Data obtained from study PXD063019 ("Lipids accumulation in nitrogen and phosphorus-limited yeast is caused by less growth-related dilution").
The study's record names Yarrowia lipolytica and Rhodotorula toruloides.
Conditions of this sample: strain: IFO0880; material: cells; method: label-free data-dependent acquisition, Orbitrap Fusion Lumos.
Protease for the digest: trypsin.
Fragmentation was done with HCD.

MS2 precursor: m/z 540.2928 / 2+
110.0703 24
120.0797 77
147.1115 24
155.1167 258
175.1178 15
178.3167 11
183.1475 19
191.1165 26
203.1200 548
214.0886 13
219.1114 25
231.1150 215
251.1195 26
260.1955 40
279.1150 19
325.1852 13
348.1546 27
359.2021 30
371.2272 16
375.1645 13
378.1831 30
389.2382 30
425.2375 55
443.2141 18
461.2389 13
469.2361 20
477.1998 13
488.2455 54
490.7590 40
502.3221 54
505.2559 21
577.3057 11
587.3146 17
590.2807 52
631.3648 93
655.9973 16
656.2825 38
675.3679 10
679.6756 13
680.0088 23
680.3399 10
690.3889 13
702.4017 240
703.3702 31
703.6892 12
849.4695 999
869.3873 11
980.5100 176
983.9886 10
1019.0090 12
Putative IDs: {"VMFAEIEIK": "high, 99%"}
Modified residues: none
Molecular formula: C50H82N10O14S
Precursor mass error: -2.1 ppm
Share of listed intensity explained: 78%
Bonds covered: 8 of 8
Precursor neutral mass: 1078.571 Da
Stretches of unproven order: none
Ions assigned:
y1	147.11
y2	260.20
y3	389.24
y4	502.32
y5	631.36
y6	702.40
y7	849.47
y7++	425.24
y8	980.51
y8++	490.76
b2	231.12
b3	378.18
y3-H2O	371.23
a2	203.12
internal FA-CO	191.12
internal FA	219.11
internal MF-CO	251.12
internal MF	279.12
internal FAE	348.15
internal AEIE	443.21
internal FAEI	461.24
imm(F)	120.08